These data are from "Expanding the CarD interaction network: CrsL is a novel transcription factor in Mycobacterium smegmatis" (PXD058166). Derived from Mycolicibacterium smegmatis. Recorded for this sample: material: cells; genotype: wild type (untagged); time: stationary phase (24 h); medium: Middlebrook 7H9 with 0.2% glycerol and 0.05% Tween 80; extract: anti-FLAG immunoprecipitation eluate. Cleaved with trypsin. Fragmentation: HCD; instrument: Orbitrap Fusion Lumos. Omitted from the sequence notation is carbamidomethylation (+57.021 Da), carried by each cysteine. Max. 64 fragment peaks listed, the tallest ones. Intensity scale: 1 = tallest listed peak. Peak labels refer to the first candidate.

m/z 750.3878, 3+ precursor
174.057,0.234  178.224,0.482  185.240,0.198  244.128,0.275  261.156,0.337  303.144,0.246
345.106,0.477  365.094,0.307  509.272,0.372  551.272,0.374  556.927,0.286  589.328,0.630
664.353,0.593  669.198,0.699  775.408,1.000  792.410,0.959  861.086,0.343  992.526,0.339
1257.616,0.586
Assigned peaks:
* 261.156 = y_2 +NK
* 589.328 = y_6
* 775.408 = y_7 +W
* 1257.616 = y_12
* 551.272 = b_5
* 664.353 = b_6 +L
* 792.410 = b_7 +Q
* 992.526 = b_9 +LS
* 244.128 = y_2-NH3
Candidates:
1. GHVWALQLSPDGNVWGATVNK | 90%
PTMs: none
Monoisotopic mass: 2248.1389 Da
Mass error: +1.2 ppm
Intensity explained: 58%
Measured neutral mass: 2248.142 Da